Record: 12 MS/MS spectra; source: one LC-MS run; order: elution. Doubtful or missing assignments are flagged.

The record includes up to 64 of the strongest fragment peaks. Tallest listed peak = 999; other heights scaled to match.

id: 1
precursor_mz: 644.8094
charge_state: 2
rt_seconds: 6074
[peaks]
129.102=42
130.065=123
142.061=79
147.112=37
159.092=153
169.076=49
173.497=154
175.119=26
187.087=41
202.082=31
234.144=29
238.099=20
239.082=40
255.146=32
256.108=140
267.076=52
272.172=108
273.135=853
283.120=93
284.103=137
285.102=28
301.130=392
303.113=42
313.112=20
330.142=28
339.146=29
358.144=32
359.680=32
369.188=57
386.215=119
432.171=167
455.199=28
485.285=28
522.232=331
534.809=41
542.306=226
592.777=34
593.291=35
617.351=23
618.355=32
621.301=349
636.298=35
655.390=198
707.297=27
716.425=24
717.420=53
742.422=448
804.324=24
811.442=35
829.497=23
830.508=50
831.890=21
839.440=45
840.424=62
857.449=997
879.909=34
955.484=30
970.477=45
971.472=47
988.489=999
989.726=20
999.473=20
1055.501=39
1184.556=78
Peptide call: NWMN[Deamidated]SLGVNPR
Est. probability: 99%
Source protein: Plastin-2 (Lcp1, Q61233) | Protein positions: 402-412 | Residues the ladder does not order: N1-W2
Peak annotations: 159.09 -> imm. W, 175.12 -> y1, 255.15 -> y2-NH3, 272.17 -> y2, 273.14 -> a2, 283.12 -> b2-H2O, 284.10 -> b2-NH3, 301.13 -> b2, 369.19 -> y3-NH3, 386.22 -> y3, 432.17 -> b3, 485.29 -> y4, 542.31 -> y5, 636.30 -> precursor-NH3++, 655.39 -> y6, 742.42 -> y7, 839.44 -> y8-H2O, 840.42 -> y8-NH3, 857.45 -> y8, 970.48 -> y9-H2O, 971.47 -> y9-NH3, 988.49 -> y9

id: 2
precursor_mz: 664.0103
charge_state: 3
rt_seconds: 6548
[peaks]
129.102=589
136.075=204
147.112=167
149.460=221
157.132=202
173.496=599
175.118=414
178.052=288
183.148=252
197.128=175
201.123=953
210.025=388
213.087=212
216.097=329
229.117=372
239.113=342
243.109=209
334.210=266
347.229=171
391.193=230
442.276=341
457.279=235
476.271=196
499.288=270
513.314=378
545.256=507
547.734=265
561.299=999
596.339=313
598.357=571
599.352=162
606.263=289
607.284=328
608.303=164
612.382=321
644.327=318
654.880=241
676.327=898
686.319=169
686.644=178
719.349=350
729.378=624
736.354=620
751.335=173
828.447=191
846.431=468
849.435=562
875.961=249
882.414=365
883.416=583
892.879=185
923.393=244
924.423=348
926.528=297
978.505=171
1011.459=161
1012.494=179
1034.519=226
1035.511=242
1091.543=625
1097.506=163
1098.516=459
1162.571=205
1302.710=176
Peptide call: AIKN[Deamidated]DSVVAGGGAIEMELSK
Est. probability: 75%
Peak annotations: 129.10 -> y1-H2O, 147.11 -> y1, 157.13 -> a2, 347.23 -> y3, 476.27 -> y4, 729.38 -> b7, 736.35 -> y6, 828.45 -> b8, 849.44 -> y7, 1034.52 -> y10, 1091.54 -> y11, 1162.57 -> y12

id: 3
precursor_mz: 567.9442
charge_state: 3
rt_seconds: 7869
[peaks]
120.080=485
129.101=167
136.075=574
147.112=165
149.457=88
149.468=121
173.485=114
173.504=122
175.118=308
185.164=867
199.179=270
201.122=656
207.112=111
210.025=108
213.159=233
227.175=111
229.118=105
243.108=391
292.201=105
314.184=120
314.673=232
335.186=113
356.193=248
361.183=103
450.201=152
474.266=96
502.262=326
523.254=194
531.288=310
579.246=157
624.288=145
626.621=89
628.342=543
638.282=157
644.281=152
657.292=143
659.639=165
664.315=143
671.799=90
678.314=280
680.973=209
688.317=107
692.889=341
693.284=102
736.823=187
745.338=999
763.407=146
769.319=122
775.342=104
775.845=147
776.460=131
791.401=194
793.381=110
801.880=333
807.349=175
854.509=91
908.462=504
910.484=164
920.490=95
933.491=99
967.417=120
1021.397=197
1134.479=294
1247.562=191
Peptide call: VINQILTEMDGMSTK + a sodium ion in place of a proton (+21.982 Da) (site open)
Est. probability: 90%
Source protein: Transitional endoplasmic reticulum ATPase (Vcp, Q01853) | Protein positions: 600-614
Peak annotations: 129.10 -> y1-H2O, 147.11 -> y1, 185.16 -> a2, 213.16 -> b2, 335.19 -> y3, 356.19 -> int. INQ, 523.25 -> y5, 624.29 -> y11++, 638.28 -> y6, 688.32 -> y12++, 736.82 -> y13-NH3++, 745.34 -> y13++, 769.32 -> y7, 801.88 -> y14++, 933.49 -> b8, 1021.40 -> y9, 1134.48 -> y10, 1247.56 -> y11

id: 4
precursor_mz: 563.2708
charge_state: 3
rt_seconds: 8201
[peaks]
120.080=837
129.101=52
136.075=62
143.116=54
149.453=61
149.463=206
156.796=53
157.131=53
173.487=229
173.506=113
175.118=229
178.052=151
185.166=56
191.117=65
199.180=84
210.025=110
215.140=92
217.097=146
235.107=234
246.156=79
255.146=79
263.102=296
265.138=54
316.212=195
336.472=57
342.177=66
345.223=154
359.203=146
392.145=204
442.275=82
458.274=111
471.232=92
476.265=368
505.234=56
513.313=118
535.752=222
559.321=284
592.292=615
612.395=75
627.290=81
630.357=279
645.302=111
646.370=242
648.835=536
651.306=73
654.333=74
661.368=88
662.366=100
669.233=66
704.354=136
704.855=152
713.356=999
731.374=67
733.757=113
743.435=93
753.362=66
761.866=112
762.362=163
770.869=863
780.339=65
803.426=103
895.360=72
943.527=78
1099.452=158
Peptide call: FDEILEASDGIMVAR with a sodium ion in place of a proton (+21.982 Da) (unlocalised)
Est. probability: 90%
Source protein: Pyruvate kinase PKM (Pkm, P52480) | Protein positions: 280-294
Peak annotations: 120.08 -> imm. F, 175.12 -> y1, 235.11 -> a2, 246.16 -> y2, 263.10 -> b2, 345.22 -> y3, 392.15 -> b3, 471.23 -> y9++, 476.27 -> y4, 505.23 -> b4, 535.75 -> y10++, 592.29 -> y11++, 646.37 -> y6, 648.84 -> y12++, 704.35 -> y13-H2O++, 704.86 -> y13-H2O++ iso1, 713.36 -> y13++, 761.87 -> y14-H2O++, 762.36 -> y14-NH3++, 770.87 -> y14++, 1099.45 -> b10

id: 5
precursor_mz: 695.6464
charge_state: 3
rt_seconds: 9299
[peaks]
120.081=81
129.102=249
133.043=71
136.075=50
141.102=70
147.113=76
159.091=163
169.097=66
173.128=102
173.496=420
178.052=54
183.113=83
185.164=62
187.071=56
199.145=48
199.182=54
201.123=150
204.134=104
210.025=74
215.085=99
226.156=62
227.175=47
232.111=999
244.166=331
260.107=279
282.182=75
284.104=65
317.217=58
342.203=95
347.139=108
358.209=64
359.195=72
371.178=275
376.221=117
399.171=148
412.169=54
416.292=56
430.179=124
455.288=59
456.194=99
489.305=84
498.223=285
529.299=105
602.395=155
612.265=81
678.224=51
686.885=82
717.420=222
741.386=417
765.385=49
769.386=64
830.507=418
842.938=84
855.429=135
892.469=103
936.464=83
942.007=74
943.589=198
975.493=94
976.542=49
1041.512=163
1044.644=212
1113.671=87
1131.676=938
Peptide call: C[Pyro-carbamidomethyl]VGVGESDGSIWNPDGIDPK
Est. probability: 25%
Peak annotations: 129.10 -> y1-H2O, 147.11 -> y1, 159.09 -> imm. W, 215.09 -> a2, 226.16 -> y2-H2O, 244.17 -> y2, 359.20 -> y3, 371.18 -> a4, 399.17 -> b4, 456.19 -> b5, 529.30 -> y5, 741.39 -> y7, 855.43 -> y8, 1041.51 -> y9

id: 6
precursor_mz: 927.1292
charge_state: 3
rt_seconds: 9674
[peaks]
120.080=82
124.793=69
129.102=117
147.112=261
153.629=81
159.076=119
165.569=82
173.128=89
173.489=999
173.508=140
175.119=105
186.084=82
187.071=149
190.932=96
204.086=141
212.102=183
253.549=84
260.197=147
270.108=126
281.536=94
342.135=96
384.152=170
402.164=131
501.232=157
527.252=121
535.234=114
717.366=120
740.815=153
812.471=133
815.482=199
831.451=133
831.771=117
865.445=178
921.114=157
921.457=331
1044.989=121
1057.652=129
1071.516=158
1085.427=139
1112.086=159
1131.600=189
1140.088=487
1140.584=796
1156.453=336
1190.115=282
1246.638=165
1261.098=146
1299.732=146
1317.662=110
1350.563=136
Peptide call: DATNVGDEGGFAPNILENKEALELLK with a sodium ion in place of a proton (+21.982 Da) (unlocalised)
Est. probability: 40%
Peak annotations: 120.08 -> imm. F, 129.10 -> y1-H2O, 147.11 -> y1, 159.08 -> a2, 187.07 -> b2, 260.20 -> y2, 270.11 -> b3-H2O, 384.15 -> b4-H2O, 402.16 -> b4, 501.23 -> b5, 812.47 -> y14++, 815.48 -> y7, 921.11 -> precursor-H2O+++, 921.46 -> precursor-NH3+++, 1085.43 -> b11, 1140.09 -> y21++, 1140.58 -> y21++ iso1, 1156.45 -> b12, 1246.64 -> y23++, 1299.73 -> y11

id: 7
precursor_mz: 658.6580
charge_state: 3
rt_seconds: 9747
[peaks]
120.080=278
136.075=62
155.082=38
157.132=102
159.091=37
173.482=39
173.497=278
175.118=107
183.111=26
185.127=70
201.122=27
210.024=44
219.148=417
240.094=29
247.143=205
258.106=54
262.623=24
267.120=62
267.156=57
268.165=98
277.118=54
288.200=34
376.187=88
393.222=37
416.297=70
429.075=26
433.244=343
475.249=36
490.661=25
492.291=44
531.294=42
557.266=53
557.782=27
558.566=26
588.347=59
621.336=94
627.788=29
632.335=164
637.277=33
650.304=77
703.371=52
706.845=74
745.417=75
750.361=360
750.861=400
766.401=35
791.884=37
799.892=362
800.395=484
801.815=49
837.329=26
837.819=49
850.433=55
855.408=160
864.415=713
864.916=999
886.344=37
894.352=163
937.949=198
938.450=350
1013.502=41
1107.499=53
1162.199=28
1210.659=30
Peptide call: VFEVSLADLQNDEVAFR plus a sodium ion in place of a proton (+21.982 Da), site not determined
Est. probability: 90%
Peak annotations: 120.08 -> imm. F, 157.13 -> int. LA-CO, 175.12 -> y1, 183.11 -> int. SL-H2O, 185.13 -> int. LA, 201.12 -> int. SL, 219.15 -> a2, 247.14 -> b2, 277.12 -> int. FE, 376.19 -> b3, 393.22 -> y3, 475.25 -> b4, 492.29 -> y4, 557.27 -> y9++, 621.34 -> y5, 650.30 -> y11++, 706.85 -> y12++, 750.36 -> y13++, 750.86 -> y13++ iso1, 799.89 -> y14++, 800.40 -> y14++ iso1, 855.41 -> y15-H2O++, 864.42 -> y15++, 864.92 -> y15++ iso1, 937.95 -> y16++, 938.45 -> y16++ iso1

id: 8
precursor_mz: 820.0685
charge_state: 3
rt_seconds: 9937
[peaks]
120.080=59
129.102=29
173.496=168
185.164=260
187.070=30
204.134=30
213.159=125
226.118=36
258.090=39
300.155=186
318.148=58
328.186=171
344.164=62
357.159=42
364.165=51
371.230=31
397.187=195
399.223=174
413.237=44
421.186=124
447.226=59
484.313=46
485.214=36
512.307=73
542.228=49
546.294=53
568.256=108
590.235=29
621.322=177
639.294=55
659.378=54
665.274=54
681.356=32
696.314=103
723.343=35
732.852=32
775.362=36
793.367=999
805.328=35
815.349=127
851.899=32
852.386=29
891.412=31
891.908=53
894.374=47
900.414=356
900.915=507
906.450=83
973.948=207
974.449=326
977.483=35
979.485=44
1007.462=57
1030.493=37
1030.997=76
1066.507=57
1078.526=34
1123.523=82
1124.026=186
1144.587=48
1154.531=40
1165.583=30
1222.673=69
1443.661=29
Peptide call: unassigned

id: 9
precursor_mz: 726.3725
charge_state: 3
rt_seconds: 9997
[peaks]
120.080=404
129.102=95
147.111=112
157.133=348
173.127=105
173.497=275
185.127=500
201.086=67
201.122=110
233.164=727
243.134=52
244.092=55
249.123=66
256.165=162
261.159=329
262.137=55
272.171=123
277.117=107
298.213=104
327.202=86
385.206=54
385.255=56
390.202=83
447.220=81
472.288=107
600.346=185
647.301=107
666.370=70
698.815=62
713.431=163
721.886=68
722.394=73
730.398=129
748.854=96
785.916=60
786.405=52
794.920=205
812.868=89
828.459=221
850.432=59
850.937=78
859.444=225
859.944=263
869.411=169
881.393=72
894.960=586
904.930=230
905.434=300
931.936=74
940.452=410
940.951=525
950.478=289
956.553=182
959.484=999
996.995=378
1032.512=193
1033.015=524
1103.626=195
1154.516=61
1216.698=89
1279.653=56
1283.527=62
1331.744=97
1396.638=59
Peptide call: IAIAALEVLEEENLAENADK with a sodium ion in place of a proton (+21.982 Da) (unlocalised)
Est. probability: 90%
Source protein: Ornithine aminotransferase, mitochondrial (Oat, P29758) | Protein positions: 332-351
Peak annotations: 129.10 -> y1-H2O, 147.11 -> y1, 157.13 -> a2, 185.13 -> b2, 256.17 -> int. AIA, 262.14 -> y2, 298.21 -> b3, 327.20 -> int. AIAA, 385.21 -> int. AALE, 447.22 -> y4, 647.30 -> y6, 698.82 -> y12++, 812.87 -> y14++, 869.41 -> y15++, 904.93 -> y16++, 905.43 -> y16++ iso1, 931.94 -> y17-NH3++, 940.45 -> y17++, 940.95 -> y17++ iso1, 997.00 -> y18++, 1032.51 -> y19++, 1154.52 -> y10, 1283.53 -> y11, 1396.64 -> y12

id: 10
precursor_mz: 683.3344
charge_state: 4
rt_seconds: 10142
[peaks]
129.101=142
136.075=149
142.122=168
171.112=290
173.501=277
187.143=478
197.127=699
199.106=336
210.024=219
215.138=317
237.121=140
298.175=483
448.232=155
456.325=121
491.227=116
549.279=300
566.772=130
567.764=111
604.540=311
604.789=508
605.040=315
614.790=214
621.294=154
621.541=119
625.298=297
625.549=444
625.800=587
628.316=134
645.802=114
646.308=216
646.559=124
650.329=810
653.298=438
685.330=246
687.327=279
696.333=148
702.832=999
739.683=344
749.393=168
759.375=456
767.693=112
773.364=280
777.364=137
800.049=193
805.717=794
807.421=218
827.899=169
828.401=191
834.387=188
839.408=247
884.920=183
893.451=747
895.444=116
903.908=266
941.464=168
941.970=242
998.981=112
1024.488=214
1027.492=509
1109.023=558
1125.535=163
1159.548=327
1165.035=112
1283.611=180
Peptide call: no reliable match

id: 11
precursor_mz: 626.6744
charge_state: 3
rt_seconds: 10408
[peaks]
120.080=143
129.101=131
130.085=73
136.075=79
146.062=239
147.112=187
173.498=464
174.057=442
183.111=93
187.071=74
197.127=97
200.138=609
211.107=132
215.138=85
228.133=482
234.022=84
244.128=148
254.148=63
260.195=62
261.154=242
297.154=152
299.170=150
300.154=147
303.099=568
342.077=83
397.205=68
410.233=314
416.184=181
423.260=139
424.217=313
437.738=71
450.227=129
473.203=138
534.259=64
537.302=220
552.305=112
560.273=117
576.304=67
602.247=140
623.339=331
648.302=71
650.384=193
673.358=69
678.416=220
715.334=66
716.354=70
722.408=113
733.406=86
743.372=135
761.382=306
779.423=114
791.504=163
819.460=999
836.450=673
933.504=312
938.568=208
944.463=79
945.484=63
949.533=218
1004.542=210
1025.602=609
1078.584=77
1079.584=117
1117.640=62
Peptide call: VQAFDSLLANPVAEYLK
Est. probability: 99%
Source protein: Adenylyl cyclase-associated protein 1 (Cap1, P40124) | Protein positions: 43-59 | Residues the ladder does not order: V1-Q2, F4-S6
Peak annotations: 120.08 -> imm. F, 129.10 -> y1-H2O, 130.09 -> y1-NH3, 136.08 -> imm. Y, 147.11 -> y1, 200.14 -> a2, 211.11 -> b2-NH3, 228.13 -> b2, 260.20 -> y2, 299.17 -> b3, 300.15 -> int. VAE, 397.21 -> int. PVAE, 410.23 -> y7++, 423.26 -> y3, 552.31 -> y4, 560.27 -> int. PVAEY, 623.34 -> y5, 648.30 -> b6, 673.36 -> int. PVAEYL, 722.41 -> y6, 743.37 -> b7-H2O, 761.38 -> b7, 819.46 -> y7, 933.50 -> y8, 1004.54 -> y9, 1117.64 -> y10

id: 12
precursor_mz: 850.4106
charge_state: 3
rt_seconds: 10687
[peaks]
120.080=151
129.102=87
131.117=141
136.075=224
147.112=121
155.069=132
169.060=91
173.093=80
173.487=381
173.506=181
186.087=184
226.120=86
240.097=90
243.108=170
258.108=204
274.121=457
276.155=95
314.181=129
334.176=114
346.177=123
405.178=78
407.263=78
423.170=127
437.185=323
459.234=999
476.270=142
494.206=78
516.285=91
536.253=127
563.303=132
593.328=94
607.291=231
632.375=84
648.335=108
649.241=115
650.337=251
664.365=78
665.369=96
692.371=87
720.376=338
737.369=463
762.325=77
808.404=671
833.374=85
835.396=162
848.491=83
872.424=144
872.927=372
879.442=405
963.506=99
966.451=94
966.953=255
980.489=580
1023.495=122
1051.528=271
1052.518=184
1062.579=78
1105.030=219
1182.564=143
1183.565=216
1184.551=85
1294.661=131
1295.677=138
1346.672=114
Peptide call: no peptide assigned

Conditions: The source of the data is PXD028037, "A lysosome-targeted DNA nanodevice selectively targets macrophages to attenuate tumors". Source species: Mus musculus. The study asks why tumor-associated macrophages cross-present antigens poorly, linking this to hyperactive lysosomal cysteine protease activity, and tests a lysosome-targeted DNA nanodevice (E64-DNA) that inhibits these proteases in mouse tumor models. Proteomics compared whole-cell lysates of M1 and M2 bone marrow-derived macrophages and sorted M1-like and M2-like tumor-associated macrophages. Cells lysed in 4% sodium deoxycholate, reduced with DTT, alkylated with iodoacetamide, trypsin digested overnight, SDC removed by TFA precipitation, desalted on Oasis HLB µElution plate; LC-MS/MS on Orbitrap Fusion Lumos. Digestion protease: trypsin. Which instrument and fragmentation? Orbitrap Fusion Lumos and HCD.